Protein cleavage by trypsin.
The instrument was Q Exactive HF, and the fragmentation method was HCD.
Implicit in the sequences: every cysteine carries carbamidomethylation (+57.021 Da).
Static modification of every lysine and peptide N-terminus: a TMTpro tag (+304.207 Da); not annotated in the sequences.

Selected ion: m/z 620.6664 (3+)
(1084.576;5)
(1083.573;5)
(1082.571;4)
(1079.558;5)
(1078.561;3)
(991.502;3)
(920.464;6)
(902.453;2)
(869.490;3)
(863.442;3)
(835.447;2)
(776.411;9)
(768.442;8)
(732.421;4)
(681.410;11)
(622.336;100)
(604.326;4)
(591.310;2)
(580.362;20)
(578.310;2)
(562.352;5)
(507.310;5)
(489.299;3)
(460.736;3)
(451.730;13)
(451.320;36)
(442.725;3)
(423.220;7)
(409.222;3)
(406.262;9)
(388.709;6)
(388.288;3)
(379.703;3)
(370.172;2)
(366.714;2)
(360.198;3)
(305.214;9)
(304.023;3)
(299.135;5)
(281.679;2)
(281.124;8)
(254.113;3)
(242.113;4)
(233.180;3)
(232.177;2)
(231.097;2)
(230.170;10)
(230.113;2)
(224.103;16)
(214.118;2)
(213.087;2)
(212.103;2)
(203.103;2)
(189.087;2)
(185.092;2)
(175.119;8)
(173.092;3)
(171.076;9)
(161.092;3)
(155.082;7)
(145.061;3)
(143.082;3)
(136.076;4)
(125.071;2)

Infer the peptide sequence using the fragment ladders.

The precursor, m/z 620.6664 with charge state 3+, has neutral mass 1858.977 Da.

y ladder as read from the C-terminus, with water plus a proton (19.018) as the base:
y1 451.320: +432.302 = K(+304.21)
y2 580.362: +129.042 = E
y3 681.410: +101.048 = T
y4 768.442: +87.032 = S
y5 869.490: +101.048 = T
y ion 1084.576: +215.086 = a gap that fits N + T, or Q + S (order open)
The gap from the last y ion to the whole peptide (MH+) is 775.41, which corresponds to an unread stretch

b ladder (N-terminus first), start = proton (1.007):
b1 406.262: +405.255 = T with the terminal +304.21
b2 507.310: +101.048 = T
b3 622.336: +115.026 = D
b5 776.411: +154.075 = a gap that fits G + P (order open)
b6 863.442: +87.031 = S
b7 920.464: +57.022 = G
b8 991.502: +71.038 = A

The steps fix TTD{154.075}SGATSTEK, where a mass stands for residues that they leave open.

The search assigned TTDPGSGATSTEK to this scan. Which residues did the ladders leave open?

Gap 154.075 -> PG (154.074)
Whole peptide: calculated 1858.977 Da, measured 1858.977.

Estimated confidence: 99%
What each peak is: [(145.061, "internal-GS"), (155.082, "internal-PG"), (161.092, "internal-TS-CO"), (171.076, "internal-TS-H2O"), (173.092, "internal-AT"), (185.092, "internal-DP-CO"), (189.087, "internal-TS"), (203.103, "internal-TE-CO"), (212.103, "internal-GAT-H2O"), (213.087, "internal-DP"), (224.103, "internal-PGS-H2O"), (230.113, "internal-GAT"), (231.097, "internal-TE"), (242.113, "internal-PGS"), (281.679, "y2-H2O++"), (299.135, "internal-PGSG"), (305.214, "cleaved tag"), (370.172, "internal-PGSGA"), (406.262, "b1+"), (451.320, "y1+"), (489.299, "b2-H2O+"), (507.310, "b2+"), (562.352, "y2-H2O+"), (580.362, "y2+"), (604.326, "b3-H2O+"), (622.336, "b3+"), (681.410, "y3+"), (768.442, "y4+"), (776.411, "b5+"), (835.447, "a6+"), (863.442, "b6+"), (869.490, "y5+"), (902.453, "b7-H2O+"), (920.464, "b7+"), (991.502, "b8+"), (1084.576, "y8+")]